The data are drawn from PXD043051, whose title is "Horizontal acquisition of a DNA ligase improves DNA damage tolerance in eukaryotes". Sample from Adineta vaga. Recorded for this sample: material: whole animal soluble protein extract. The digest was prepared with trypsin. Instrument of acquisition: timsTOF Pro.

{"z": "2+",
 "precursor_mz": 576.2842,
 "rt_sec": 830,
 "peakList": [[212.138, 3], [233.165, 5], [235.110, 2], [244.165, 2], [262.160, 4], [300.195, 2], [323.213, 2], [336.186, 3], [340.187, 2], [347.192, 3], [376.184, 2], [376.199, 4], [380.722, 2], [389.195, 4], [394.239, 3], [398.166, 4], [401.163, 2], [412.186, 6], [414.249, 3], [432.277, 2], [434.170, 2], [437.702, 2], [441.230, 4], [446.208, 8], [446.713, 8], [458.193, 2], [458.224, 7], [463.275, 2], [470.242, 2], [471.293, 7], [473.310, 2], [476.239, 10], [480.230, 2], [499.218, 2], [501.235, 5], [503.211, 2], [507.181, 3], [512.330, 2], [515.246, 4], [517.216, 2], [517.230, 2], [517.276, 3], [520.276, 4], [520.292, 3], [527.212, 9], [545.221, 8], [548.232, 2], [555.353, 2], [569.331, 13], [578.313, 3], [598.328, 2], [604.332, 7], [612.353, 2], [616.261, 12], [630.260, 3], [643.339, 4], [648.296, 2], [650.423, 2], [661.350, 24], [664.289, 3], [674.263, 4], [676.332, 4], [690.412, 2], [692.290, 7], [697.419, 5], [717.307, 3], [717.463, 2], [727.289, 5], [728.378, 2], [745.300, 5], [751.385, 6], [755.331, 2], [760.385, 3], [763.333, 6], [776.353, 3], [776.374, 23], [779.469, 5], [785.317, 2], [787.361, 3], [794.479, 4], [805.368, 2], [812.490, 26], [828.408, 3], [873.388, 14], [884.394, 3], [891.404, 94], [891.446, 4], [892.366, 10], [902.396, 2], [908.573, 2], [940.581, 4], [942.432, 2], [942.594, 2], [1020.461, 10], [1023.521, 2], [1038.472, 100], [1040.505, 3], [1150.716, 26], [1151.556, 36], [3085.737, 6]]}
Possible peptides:
#1 LFDDGKEAEK: 99%
PTMs: none | Monoisotopic mass: 1150.5506 Da | Mass error: +2.8 ppm | Matched intensity: 53% | Bond coverage: 7 of 9 | Measured neutral mass: 1150.554 Da
Fragment assignments:
233.165: a2
347.192: y3
376.184: b3
446.208: y8^2+
446.713: y8^2+ 13C
458.224: y4-H2O
476.239: y4
548.232: b5
604.332: y5
643.339: y6-H2O
661.350: y6
676.332: b6
776.374: y7
787.361: b7-H2O
805.368: b7
873.388: y8-H2O
891.404: y8
1020.461: y9-H2O
1038.472: y9
1151.556: parent